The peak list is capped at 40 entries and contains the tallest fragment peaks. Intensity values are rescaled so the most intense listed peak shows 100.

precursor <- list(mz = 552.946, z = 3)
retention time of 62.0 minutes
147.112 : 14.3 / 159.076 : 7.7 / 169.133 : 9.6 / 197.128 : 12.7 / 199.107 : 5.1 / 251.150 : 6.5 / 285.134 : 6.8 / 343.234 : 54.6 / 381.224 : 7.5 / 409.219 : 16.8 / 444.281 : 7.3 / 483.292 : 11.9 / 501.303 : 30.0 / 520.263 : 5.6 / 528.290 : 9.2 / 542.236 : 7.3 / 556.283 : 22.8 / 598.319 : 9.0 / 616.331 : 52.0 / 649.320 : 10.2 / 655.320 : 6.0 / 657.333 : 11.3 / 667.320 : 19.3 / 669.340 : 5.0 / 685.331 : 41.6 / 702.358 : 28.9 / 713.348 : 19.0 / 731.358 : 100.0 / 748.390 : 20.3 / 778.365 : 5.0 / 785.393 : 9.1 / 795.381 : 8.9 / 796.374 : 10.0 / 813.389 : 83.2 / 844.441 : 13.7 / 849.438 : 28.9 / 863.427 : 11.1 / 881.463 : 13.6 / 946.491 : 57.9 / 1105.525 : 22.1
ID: EADKISSLEQYAFR
Confidence: weak
Assigned peaks: 731.358 b7, 813.389 y6, 556.283 y4, 667.320 y5-NH3, 713.348 b7-H2O, 844.441 b8, 796.374 y6-NH3, 598.319 y10-H2O²⁺, 795.381 y6-H2O

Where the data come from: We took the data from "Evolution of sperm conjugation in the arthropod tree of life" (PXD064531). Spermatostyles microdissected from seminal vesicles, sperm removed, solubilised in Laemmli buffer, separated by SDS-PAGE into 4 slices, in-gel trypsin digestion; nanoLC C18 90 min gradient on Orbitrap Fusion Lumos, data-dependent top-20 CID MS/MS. Experimental condition: organism: Cuerna striata; material: spermatostyles (pooled from several males); extract: SDS-PAGE gel slice, in-gel tryptic digest; fraction: gel slice 4. The sample was digested using trypsin. Source instrument: Orbitrap Fusion Lumos.